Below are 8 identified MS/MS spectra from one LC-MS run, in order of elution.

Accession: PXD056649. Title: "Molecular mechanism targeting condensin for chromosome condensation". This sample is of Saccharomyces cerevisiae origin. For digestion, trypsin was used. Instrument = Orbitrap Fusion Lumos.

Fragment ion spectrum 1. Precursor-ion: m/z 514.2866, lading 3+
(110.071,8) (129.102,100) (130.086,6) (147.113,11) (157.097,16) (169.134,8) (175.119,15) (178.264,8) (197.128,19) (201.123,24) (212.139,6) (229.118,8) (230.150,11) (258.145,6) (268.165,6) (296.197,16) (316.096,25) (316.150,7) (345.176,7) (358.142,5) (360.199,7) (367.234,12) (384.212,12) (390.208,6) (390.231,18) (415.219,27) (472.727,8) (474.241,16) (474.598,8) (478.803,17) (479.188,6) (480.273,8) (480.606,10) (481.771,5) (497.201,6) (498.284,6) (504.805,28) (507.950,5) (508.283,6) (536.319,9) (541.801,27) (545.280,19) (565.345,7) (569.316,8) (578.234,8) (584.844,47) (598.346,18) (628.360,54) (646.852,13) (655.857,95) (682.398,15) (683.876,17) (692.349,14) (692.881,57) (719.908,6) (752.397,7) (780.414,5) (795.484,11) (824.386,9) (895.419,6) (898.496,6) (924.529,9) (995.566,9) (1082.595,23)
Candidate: TKDISAEIIRHEK picked at isotope +1
Assignment confidence: 99%
Competing matches: none close
Assigned peaks:
(110.071,8)[immonium H] (129.102,100)[y1-H2O] (130.086,6)[y1-NH3] (147.113,11)[y1] (157.097,16)[?] (169.134,8)[?] (175.119,15)[?] (178.264,8)[?] (197.128,19)[?] (201.123,24)[?] (212.139,6)[b2-H2O] (229.118,8)[?] (230.150,11)[b2] (258.145,6)[y2-H2O] (268.165,6)[?] (296.197,16)[?] (316.096,25)[?] (316.150,7)[internal DIS] (345.176,7)[b3] (358.142,5)[?] (360.199,7)[?] (367.234,12)[?] (384.212,12)[?] (390.208,6)[?] (390.231,18)[?] (415.219,27)[?] (472.727,8)[?] (474.241,16)[?] (474.598,8)[?] (478.803,17)[?] (479.188,6)[?] (480.273,8)[y12³⁺] (480.606,10)[y12³⁺+i] (481.771,5)[?] (497.201,6)[?] (498.284,6)[y8²⁺] (504.805,28)[?] (507.950,5)[precursor-H2O³⁺] (508.283,6)[precursor-NH3³⁺] (536.319,9)[?] (541.801,27)[y9²⁺] (545.280,19)[?] (565.345,7)[?] (569.316,8)[y4] (578.234,8)[?] (584.844,47)[?] (598.346,18)[y10²⁺] (628.360,54)[?] (646.852,13)[y11-H2O²⁺] (655.857,95)[y11²⁺] (682.398,15)[y5] (683.876,17)[?] (692.349,14)[?] (692.881,57)[?] (719.908,6)[y12²⁺] (752.397,7)[?] (780.414,5)[?] (795.484,11)[y6] (824.386,9)[?] (895.419,6)[?] (898.496,6)[?] (924.529,9)[y7] (995.566,9)[y8] (1082.595,23)[y9]

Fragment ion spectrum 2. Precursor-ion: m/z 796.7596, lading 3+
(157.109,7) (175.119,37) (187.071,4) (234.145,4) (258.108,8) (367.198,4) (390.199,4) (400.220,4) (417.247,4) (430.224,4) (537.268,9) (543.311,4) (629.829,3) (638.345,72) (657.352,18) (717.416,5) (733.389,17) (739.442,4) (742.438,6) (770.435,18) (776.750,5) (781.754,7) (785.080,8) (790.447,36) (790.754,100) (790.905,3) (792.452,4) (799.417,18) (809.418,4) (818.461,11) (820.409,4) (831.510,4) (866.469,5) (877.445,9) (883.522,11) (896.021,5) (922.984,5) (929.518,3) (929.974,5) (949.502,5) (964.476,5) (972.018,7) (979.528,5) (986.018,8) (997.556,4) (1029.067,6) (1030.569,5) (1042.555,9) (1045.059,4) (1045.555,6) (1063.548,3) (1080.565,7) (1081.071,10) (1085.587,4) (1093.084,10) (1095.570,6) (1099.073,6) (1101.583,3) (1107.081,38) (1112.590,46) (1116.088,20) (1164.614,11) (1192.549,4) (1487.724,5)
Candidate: RAAMLNLINDNNTRPYILER picked at isotope +1
Assignment confidence: 99%
Competing matches: none close
Assigned peaks:
(157.109,7)[y1-H2O] (175.119,37)[y1] (187.071,4)[?] (234.145,4)[?] (258.108,8)[?] (367.198,4)[?] (390.199,4)[?] (400.220,4)[y3-NH3] (417.247,4)[y3] (430.224,4)[b4] (537.268,9)[?] (543.311,4)[b5] (629.829,3)[y10-NH3²⁺] (638.345,72)[y10²⁺] (657.352,18)[b6] (717.416,5)[?] (733.389,17)[?] (739.442,4)[?] (742.438,6)[a7] (770.435,18)[b7] (776.750,5)[?] (781.754,7)[?] (785.080,8)[?] (790.447,36)[y6] (790.754,100)[precursor-NH3³⁺] (790.905,3)[b14-NH3²⁺] (792.452,4)[?] (799.417,18)[b14²⁺] (809.418,4)[y13²⁺] (818.461,11)[?] (820.409,4)[?] (831.510,4)[?] (866.469,5)[?] (877.445,9)[?] (883.522,11)[b8] (896.021,5)[?] (922.984,5)[y15²⁺] (929.518,3)[y7-NH3] (929.974,5)[?] (949.502,5)[?] (964.476,5)[?] (972.018,7)[?] (979.528,5)[y16²⁺] (986.018,8)[b17²⁺] (997.556,4)[b9] (1029.067,6)[?] (1030.569,5)[y8-NH3] (1042.555,9)[b18²⁺] (1045.059,4)[?] (1045.555,6)[?] (1063.548,3)[?] (1080.565,7)[y18²⁺] (1081.071,10)[y18²⁺+i] (1085.587,4)[?] (1093.084,10)[?] (1095.570,6)[b10-NH3] (1099.073,6)[?] (1101.583,3)[?] (1107.081,38)[b19²⁺] (1112.590,46)[b10] (1116.088,20)[y19²⁺] (1164.614,11)[?] (1192.549,4)[?] (1487.724,5)[y12-NH3]

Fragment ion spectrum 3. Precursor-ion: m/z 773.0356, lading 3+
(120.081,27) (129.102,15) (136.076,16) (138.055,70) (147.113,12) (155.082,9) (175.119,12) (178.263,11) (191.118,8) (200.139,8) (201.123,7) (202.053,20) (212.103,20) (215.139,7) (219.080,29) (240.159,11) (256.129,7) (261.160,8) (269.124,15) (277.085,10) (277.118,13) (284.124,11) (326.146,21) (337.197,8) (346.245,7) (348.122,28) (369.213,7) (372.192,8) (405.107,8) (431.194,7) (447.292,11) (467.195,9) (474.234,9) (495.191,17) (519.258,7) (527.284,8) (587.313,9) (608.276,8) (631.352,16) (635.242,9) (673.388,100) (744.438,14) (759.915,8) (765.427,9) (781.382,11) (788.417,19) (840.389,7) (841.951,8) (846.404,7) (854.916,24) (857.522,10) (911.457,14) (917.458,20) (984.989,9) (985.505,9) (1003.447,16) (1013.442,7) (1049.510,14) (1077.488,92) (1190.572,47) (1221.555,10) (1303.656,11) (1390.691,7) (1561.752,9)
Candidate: AM[Oxidation]EFIFGNSLIC[Carbamidomethyl]EDPETAKK picked at isotope +1
Assignment confidence: 99%
Competing matches: none close
Assigned peaks:
(120.081,27)[immonium F] (129.102,15)[y1-H2O] (136.076,16)[?] (138.055,70)[?] (147.113,12)[y1] (155.082,9)[b2-CH4SO] (175.119,12)[?] (178.263,11)[?] (191.118,8)[?] (200.139,8)[internal AK] (201.123,7)[internal SL] (202.053,20)[?] (212.103,20)[?] (215.139,7)[?] (219.080,29)[b2] (240.159,11)[?] (256.129,7)[?] (261.160,8)[internal FI] (269.124,15)[?] (277.085,10)[internal M[Oxidation]E] (277.118,13)[internal EF] (284.124,11)[b3-CH4SO] (326.146,21)[?] (337.197,8)[y6²⁺] (346.245,7)[y3] (348.122,28)[b3] (369.213,7)[?] (372.192,8)[?] (405.107,8)[internal C[Carbamidomethyl]ED] (431.194,7)[b4-CH4SO] (447.292,11)[y4] (467.195,9)[a4] (474.234,9)[?] (495.191,17)[b4] (519.258,7)[?] (527.284,8)[internal PETAK] (587.313,9)[?] (608.276,8)[b5] (631.352,16)[?] (635.242,9)[?] (673.388,100)[y6] (744.438,14)[?] (759.915,8)[?] (765.427,9)[?] (781.382,11)[y14²⁺] (788.417,19)[y7] (840.389,7)[?] (841.951,8)[?] (846.404,7)[y15-NH3²⁺] (854.916,24)[y15²⁺] (857.522,10)[?] (911.457,14)[y16²⁺] (917.458,20)[y8] (984.989,9)[y17²⁺] (985.505,9)[?] (1003.447,16)[?] (1013.442,7)[b9] (1049.510,14)[y18²⁺] (1077.488,92)[y9] (1190.572,47)[y10] (1221.555,10)[?] (1303.656,11)[y11] (1390.691,7)[y12] (1561.752,9)[y14]

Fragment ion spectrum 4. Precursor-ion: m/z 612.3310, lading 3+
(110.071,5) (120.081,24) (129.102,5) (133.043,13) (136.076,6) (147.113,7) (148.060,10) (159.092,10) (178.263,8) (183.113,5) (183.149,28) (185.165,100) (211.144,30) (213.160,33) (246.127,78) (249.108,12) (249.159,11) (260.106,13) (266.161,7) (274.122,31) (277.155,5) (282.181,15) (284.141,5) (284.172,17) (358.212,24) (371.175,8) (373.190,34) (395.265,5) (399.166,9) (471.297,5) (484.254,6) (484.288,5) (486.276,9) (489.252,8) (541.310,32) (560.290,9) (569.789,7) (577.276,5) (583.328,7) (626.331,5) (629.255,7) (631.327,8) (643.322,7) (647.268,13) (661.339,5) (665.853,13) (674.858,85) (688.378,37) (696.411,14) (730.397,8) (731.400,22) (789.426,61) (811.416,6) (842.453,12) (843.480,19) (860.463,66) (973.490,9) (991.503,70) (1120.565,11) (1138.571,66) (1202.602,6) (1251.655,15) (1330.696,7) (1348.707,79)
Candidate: IVC[Carbamidomethyl]LPLFMATFGSLHK picked at isotope +1
Assignment confidence: 99%
Competing matches: none close
Assigned peaks:
(110.071,5)[immonium H] (120.081,24)[immonium F] (129.102,5)[y1-H2O] (133.043,13)[immonium C(cam)] (136.076,6)[?] (147.113,7)[y1] (148.060,10)[?] (159.092,10)[?] (178.263,8)[?] (183.113,5)[?] (183.149,28)[internal LP-CO] (185.165,100)[a2] (211.144,30)[internal LP] (213.160,33)[b2] (246.127,78)[internal C[Carbamidomethyl]L-CO] (249.108,12)[?] (249.159,11)[?] (260.106,13)[internal VC[Carbamidomethyl]] (266.161,7)[y2-H2O] (274.122,31)[internal C[Carbamidomethyl]L] (277.155,5)[?] (282.181,15)[?] (284.141,5)[?] (284.172,17)[y2] (358.212,24)[internal PLF] (371.175,8)[internal C[Carbamidomethyl]LP] (373.190,34)[b3] (395.265,5)[?] (399.166,9)[?] (471.297,5)[internal LPLF] (484.254,6)[?] (484.288,5)[y4] (486.276,9)[b4] (489.252,8)[internal PLFM] (541.310,32)[y5] (560.290,9)[internal PLFMA] (569.789,7)[y10²⁺] (577.276,5)[?] (583.328,7)[b5] (626.331,5)[y11²⁺] (629.255,7)[?] (631.327,8)[?] (643.322,7)[?] (647.268,13)[?] (661.339,5)[internal PLFMAT] (665.853,13)[y12-H2O²⁺] (674.858,85)[y12²⁺] (688.378,37)[y6] (696.411,14)[b6] (730.397,8)[?] (731.400,22)[y13²⁺] (789.426,61)[y7] (811.416,6)[y14²⁺] (842.453,12)[y8-H2O] (843.480,19)[b7] (860.463,66)[y8] (973.490,9)[y9-H2O] (991.503,70)[y9] (1120.565,11)[y10-H2O] (1138.571,66)[y10] (1202.602,6)[?] (1251.655,15)[y11] (1330.696,7)[y12-H2O] (1348.707,79)[y12]

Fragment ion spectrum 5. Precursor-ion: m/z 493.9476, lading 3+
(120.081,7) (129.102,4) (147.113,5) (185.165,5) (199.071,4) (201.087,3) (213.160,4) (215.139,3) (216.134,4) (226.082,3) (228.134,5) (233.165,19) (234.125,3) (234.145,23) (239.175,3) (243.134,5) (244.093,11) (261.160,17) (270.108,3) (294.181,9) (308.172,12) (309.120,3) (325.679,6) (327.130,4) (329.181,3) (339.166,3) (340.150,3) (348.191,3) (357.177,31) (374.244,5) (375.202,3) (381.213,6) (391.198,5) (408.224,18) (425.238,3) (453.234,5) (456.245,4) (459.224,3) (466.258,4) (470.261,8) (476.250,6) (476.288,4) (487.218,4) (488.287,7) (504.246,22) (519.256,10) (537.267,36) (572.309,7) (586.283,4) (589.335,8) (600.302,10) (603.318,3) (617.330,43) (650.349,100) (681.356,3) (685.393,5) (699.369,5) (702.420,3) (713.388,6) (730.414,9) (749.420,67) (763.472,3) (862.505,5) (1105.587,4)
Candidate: LFINELVLENFK picked at isotope +1
Assignment confidence: 99%
Competing matches: none close
Assigned peaks:
(120.081,7)[immonium F] (129.102,4)[y1-H2O] (147.113,5)[y1] (185.165,5)[internal LV-CO] (199.071,4)[?] (201.087,3)[?] (213.160,4)[internal LV] (215.139,3)[internal EL-CO] (216.134,4)[?] (226.082,3)[internal NE-H2O] (228.134,5)[internal IN] (233.165,19)[a2] (234.125,3)[?] (234.145,23)[?] (239.175,3)[?] (243.134,5)[internal EL] (244.093,11)[internal NE] (261.160,17)[b2] (270.108,3)[?] (294.181,9)[y2] (308.172,12)[?] (309.120,3)[?] (325.679,6)[y5²⁺] (327.130,4)[?] (329.181,3)[?] (339.166,3)[internal INE-H2O] (340.150,3)[?] (348.191,3)[?] (357.177,31)[internal INE] (374.244,5)[b3] (375.202,3)[internal FIN] (381.213,6)[?] (391.198,5)[y3-NH3] (408.224,18)[y3] (425.238,3)[?] (453.234,5)[?] (456.245,4)[internal NELV] (459.224,3)[?] (466.258,4)[?] (470.261,8)[internal INEL] (476.250,6)[?] (476.288,4)[?] (487.218,4)[?] (488.287,7)[b4] (504.246,22)[internal FINE] (519.256,10)[y4-H2O] (537.267,36)[y4] (572.309,7)[?] (586.283,4)[?] (589.335,8)[a5] (600.302,10)[b5-NH3] (603.318,3)[?] (617.330,43)[b5] (650.349,100)[y5] (681.356,3)[?] (685.393,5)[?] (699.369,5)[?] (702.420,3)[a6] (713.388,6)[b6-NH3] (730.414,9)[b6] (749.420,67)[y6] (763.472,3)[?] (862.505,5)[y7] (1105.587,4)[y9]

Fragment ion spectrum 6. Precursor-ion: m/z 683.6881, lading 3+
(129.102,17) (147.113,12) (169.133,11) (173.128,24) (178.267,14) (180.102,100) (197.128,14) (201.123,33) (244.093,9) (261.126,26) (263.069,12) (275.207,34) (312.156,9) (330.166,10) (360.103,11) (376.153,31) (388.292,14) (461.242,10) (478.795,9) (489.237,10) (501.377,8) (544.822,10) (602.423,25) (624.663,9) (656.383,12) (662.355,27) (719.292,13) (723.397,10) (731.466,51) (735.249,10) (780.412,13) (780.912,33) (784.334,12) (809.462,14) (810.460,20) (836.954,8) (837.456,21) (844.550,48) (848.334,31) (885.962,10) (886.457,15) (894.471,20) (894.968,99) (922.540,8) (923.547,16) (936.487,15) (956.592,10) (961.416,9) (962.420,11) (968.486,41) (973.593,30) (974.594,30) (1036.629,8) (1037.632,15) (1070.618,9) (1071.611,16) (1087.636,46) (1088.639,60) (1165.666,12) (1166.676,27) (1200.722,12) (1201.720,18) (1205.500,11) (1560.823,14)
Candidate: LM[Oxidation]DIDDELNELETLIKK picked at isotope +1
Assignment confidence: 99%
Competing matches: none close
Assigned peaks:
(129.102,17)[y1-H2O] (147.113,12)[y1] (169.133,11)[?] (173.128,24)[?] (178.267,14)[?] (180.102,100)[?] (197.128,14)[b2-CH4SO] (201.123,33)[?] (244.093,9)[?] (261.126,26)[b2] (263.069,12)[?] (275.207,34)[y2] (312.156,9)[b3-CH4SO] (330.166,10)[?] (360.103,11)[internal DDE] (376.153,31)[b3] (388.292,14)[y3] (461.242,10)[a4] (478.795,9)[?] (489.237,10)[b4] (501.377,8)[y4] (544.822,10)[?] (602.423,25)[y5] (624.663,9)[?] (656.383,12)[y11-H2O²⁺] (662.355,27)[?] (719.292,13)[b6] (723.397,10)[?] (731.466,51)[y6] (735.249,10)[?] (780.412,13)[y13²⁺] (780.912,33)[y13²⁺+i] (784.334,12)[b7-CH4SO] (809.462,14)[?] (810.460,20)[?] (836.954,8)[y14²⁺] (837.456,21)[y14²⁺+i] (844.550,48)[y7] (848.334,31)[b7] (885.962,10)[y15-NH3²⁺] (886.457,15)[y15-NH3²⁺+i] (894.471,20)[y15²⁺] (894.968,99)[y15²⁺+i] (922.540,8)[?] (923.547,16)[?] (936.487,15)[?] (956.592,10)[?] (961.416,9)[b8] (962.420,11)[b8+i] (968.486,41)[?] (973.593,30)[y8] (974.594,30)[y8+i] (1036.629,8)[?] (1037.632,15)[?] (1070.618,9)[y9-NH3] (1071.611,16)[?] (1087.636,46)[y9] (1088.639,60)[y9+i] (1165.666,12)[?] (1166.676,27)[?] (1200.722,12)[y10] (1201.720,18)[y10+i] (1205.500,11)[?] (1560.823,14)[?]

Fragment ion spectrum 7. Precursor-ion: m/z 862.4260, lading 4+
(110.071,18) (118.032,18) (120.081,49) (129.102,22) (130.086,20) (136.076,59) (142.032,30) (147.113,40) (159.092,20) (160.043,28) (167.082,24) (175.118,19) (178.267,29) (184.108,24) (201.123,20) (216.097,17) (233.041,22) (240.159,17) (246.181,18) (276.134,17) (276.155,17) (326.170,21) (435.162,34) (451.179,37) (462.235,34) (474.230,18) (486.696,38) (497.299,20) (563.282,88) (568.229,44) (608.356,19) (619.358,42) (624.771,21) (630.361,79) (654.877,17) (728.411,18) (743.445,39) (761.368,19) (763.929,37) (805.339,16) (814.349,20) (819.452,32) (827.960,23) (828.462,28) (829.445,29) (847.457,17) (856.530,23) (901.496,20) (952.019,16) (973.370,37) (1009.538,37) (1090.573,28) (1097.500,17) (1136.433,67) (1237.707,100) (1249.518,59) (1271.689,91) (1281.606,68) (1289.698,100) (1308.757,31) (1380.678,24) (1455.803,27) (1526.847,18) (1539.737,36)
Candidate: QMTYEEHAYIYNTFQAFAPFHLLPTWVK picked at isotope +1
Assignment confidence: 95%
Competing matches: none close
Assigned peaks:
(110.071,18)[immonium H] (118.032,18)[?] (120.081,49)[immonium F] (129.102,22)[y1-H2O] (130.086,20)[y1-NH3] (136.076,59)[immonium Y] (142.032,30)[?] (147.113,40)[y1] (159.092,20)[immonium W] (160.043,28)[?] (167.082,24)[?] (175.118,19)[?] (178.267,29)[?] (184.108,24)[?] (201.123,20)[?] (216.097,17)[internal NT] (233.041,22)[?] (240.159,17)[?] (246.181,18)[y2] (276.134,17)[internal FQ] (276.155,17)[?] (326.170,21)[?] (435.162,34)[?] (451.179,37)[b7-H2O²⁺] (462.235,34)[?] (474.230,18)[?] (486.696,38)[b8-H2O²⁺] (497.299,20)[y8²⁺] (563.282,88)[?] (568.229,44)[b9-H2O²⁺] (608.356,19)[internal PFHLL] (619.358,42)[y10²⁺] (624.771,21)[b10-H2O²⁺] (630.361,79)[y5] (654.877,17)[y11²⁺] (728.411,18)[y12²⁺] (743.445,39)[y6] (761.368,19)[?] (763.929,37)[y13²⁺] (805.339,16)[?] (814.349,20)[b13-NH3²⁺] (819.452,32)[y14-NH3²⁺] (827.960,23)[y14²⁺] (828.462,28)[y14²⁺+i] (829.445,29)[?] (847.457,17)[?] (856.530,23)[y7] (901.496,20)[y15²⁺] (952.019,16)[y16²⁺] (973.370,37)[b8-NH3] (1009.538,37)[?] (1090.573,28)[y18²⁺] (1097.500,17)[?] (1136.433,67)[b9-NH3] (1237.707,100)[y10] (1249.518,59)[b10-NH3] (1271.689,91)[?] (1281.606,68)[?] (1289.698,100)[?] (1308.757,31)[y11] (1380.678,24)[?] (1455.803,27)[y12] (1526.847,18)[y13] (1539.737,36)[?]

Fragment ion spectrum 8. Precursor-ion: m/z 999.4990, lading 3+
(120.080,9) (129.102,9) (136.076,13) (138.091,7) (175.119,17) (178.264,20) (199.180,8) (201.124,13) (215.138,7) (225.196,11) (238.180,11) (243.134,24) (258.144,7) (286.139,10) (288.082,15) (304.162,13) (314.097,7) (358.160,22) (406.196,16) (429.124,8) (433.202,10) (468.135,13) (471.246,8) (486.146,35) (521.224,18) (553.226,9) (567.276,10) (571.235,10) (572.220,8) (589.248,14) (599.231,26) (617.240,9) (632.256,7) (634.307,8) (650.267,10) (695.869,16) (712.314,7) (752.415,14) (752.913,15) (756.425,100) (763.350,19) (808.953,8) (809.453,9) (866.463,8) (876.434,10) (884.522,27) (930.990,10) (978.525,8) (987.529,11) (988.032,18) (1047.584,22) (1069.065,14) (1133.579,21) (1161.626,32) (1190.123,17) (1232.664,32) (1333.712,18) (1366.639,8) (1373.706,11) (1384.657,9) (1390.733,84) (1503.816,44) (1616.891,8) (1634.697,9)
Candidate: ESDDGLLEYLEDIIGTANYKPLIEER picked at isotope +1
Assignment confidence: 99%
Competing matches: none close
Assigned peaks:
(120.080,9)[?] (129.102,9)[?] (136.076,13)[immonium Y] (138.091,7)[?] (175.119,17)[y1] (178.264,20)[?] (199.180,8)[?] (201.124,13)[?] (215.138,7)[internal LE-CO] (225.196,11)[?] (238.180,11)[?] (243.134,24)[internal LE] (258.144,7)[?] (286.139,10)[internal DGL] (288.082,15)[internal DDG] (304.162,13)[y2] (314.097,7)[b3-H2O] (358.160,22)[internal LED] (406.196,16)[internal LEY] (429.124,8)[b4-H2O] (433.202,10)[y3] (468.135,13)[?] (471.246,8)[internal LEDI] (486.146,35)[b5-H2O] (521.224,18)[internal YLED] (553.226,9)[?] (567.276,10)[?] (571.235,10)[?] (572.220,8)[?] (589.248,14)[a6] (599.231,26)[b6-H2O] (617.240,9)[b6] (632.256,7)[?] (634.307,8)[?] (650.267,10)[?] (695.869,16)[y12²⁺] (712.314,7)[b7-H2O] (752.415,14)[y13²⁺] (752.913,15)[y13²⁺+i] (756.425,100)[y6] (763.350,19)[?] (808.953,8)[y14²⁺] (809.453,9)[y14²⁺+i] (866.463,8)[y15²⁺] (876.434,10)[?] (884.522,27)[y7] (930.990,10)[y16²⁺] (978.525,8)[y17-H2O²⁺] (987.529,11)[y17²⁺] (988.032,18)[y17²⁺+i] (1047.584,22)[y8] (1069.065,14)[y18²⁺] (1133.579,21)[y19²⁺] (1161.626,32)[y9] (1190.123,17)[y20²⁺] (1232.664,32)[y10] (1333.712,18)[y11] (1366.639,8)[?] (1373.706,11)[y12-NH3] (1384.657,9)[?] (1390.733,84)[y12] (1503.816,44)[y13] (1616.891,8)[y14] (1634.697,9)[?]